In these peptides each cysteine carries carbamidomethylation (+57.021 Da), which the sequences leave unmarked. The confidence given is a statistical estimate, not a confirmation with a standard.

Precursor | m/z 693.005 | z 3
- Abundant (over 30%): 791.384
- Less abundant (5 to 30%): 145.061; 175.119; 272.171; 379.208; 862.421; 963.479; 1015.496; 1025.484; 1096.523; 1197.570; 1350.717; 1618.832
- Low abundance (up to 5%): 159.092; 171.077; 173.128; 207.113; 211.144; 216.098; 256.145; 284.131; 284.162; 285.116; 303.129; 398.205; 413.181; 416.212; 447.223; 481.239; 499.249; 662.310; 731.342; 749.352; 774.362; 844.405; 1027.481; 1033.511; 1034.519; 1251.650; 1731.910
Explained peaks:
- y_1, 175.119
- y_3, 379.208
- y_6, 791.384
- y_7, 862.421
- y_8, 1025.484
- y_9, 1096.523
- y_10, 1197.570
- b_2, 145.061
- b_3, 216.098
- b_4, 303.129
- b_5, 416.212
- y_6-NH3, 774.362
- y_7-H2O, 844.405
- b_4-H2O, 285.116
- b_5-H2O, 398.205
- b_6-H2O, 499.249
- b_7-H2O, 662.310
- b_8-H2O, 749.352
- b_10-H2O, 963.479
- b_11-H2O, 1034.519
- internal PWE, 413.181
- imm. W, 159.092
Top candidate: SGASLTYSLTAYAPWEGFR - secure
Chemical formula: C96H137N23O29 | Backbone bonds with an ion: 11 of 18 | Measured neutral mass: 2075.993 Da | Order not shown by the fragments: S1-G2, T6-L9, P14-E16, G17-F18

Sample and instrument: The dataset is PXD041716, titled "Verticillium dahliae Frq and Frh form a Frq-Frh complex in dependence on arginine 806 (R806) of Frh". Sample: Verticillium dahliae JR2. Conditions of this sample: strain: JR2; material: mycelium; medium: simulated xylem medium; time: 2 days; extract: GFP pull-down eluate. Protein cleavage by trypsin. The spectra were recorded on Q Exactive HF. Fragment m/z values are singly charged equivalents where a charge could be assigned, and as recorded otherwise.